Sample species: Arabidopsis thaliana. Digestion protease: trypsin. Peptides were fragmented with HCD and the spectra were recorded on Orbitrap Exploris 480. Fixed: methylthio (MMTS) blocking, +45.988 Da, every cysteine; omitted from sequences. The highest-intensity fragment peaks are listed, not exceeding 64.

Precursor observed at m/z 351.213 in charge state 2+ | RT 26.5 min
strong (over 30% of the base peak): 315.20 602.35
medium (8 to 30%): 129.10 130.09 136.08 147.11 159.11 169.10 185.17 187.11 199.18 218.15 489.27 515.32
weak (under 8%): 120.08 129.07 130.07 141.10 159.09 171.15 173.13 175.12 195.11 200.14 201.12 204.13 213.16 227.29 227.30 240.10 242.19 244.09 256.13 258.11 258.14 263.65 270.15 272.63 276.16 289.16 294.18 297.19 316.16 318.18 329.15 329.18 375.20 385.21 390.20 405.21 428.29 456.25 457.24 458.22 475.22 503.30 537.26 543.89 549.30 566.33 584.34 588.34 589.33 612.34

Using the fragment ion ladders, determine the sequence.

The precursor at m/z 351.213, charge 2+, has a neutral mass of 700.411 Da.

y fragments, read from the C-terminus, starting with one water and one proton (19.018):
y1 147.11: +128.09 = K
y2 218.15: +71.04 = A
y3 315.20: +97.05 = P
y4 428.29: +113.09 = L/I
y5 515.32: +87.03 = S
y6 602.35: +87.03 = S
End of the y ladder to MH+: 99.07 = V

VSSLPAK matches; calculated mass 700.412 Da. The ladders do not distinguish L from I.

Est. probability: 99%
Peak assignments: 147.11 is y1 +K, 218.15 is y2 +A, 315.20 is y3 +P, 428.29 is y4 +L, 515.32 is y5 +S, 602.35 is y6 +S, 187.11 is b2 +VS, 129.10 is y1-H2O, 130.09 is y1-NH3, 200.14 is y2-H2O, 201.12 is y2-NH3, 297.19 is y3-H2O, 584.34 is y6-H2O, 169.10 is b2-H2O, 256.13 is b3-H2O, 159.11 is a2, 385.21 is SSLP internal